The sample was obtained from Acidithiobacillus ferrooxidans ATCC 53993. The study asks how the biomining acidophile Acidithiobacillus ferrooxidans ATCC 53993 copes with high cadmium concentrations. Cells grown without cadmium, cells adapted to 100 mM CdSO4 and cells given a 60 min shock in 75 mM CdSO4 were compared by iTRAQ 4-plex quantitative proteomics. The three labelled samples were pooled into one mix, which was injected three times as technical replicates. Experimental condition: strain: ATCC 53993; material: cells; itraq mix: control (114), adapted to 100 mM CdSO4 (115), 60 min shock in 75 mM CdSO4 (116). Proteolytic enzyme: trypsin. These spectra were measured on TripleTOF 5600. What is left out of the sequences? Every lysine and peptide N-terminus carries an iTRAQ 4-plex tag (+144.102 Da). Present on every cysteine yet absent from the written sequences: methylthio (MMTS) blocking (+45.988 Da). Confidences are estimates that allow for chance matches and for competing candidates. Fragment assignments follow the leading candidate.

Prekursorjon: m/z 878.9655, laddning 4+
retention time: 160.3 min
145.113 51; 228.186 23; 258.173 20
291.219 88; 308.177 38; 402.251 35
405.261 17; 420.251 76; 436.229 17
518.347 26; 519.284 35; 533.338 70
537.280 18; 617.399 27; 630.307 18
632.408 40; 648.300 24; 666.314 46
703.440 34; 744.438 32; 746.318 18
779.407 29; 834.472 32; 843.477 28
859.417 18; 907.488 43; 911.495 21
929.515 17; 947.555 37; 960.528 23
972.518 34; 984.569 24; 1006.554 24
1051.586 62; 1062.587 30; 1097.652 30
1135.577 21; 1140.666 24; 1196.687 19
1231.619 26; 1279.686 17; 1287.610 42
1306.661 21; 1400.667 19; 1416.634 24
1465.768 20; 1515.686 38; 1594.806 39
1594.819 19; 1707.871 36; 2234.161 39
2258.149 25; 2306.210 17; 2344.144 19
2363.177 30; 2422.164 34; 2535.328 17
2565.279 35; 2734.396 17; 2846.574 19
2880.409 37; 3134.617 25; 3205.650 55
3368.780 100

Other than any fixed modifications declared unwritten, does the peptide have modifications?
No, none to report.

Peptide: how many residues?
27 residues long.

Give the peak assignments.
291.219: y1 +K
420.251: y2 +E
533.338: y3 +I
632.408: y4 +V
703.440: y5 +A
834.472: y6 +M
947.555: y7 +I
1062.587: y8 +D
1306.661: y10 +ED
2234.161: y18
2363.177: y19 +E
1231.619: y20²⁺ +V
2734.396: y21 +K
3134.617: y25
3205.650: y26 +A
308.177: b1 +Y
436.229: b3 +AG
537.280: b4 +T
666.314: b5 +E
779.407: b6 +I
1051.586: b7 +K
1279.686: b9 +VE
1465.768: b11 +GE
1594.819: b12 +E
1707.871: b13 +L
960.528: b15²⁺ +LV
402.251: y2-H2O
258.173: y3-H2O²⁺
648.300: b5-H2O

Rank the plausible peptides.
1) YAGTEIKVEGEELLVMREDDIMAVIEK (prob. 99%)

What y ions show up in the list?
y1, y2, y3, y4, y5, y6, y7, y8, y10, y18, y19, y20, y21, y25 and y26.

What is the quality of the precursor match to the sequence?
The calculated m/z is 878.9703, so the error is -5.4 ppm.

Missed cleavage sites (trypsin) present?
Number missed: 2, directly after K7 and R17.

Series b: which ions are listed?
b1, b3, b4, b5, b6, b7, b9, b11, b12, b13 and b15.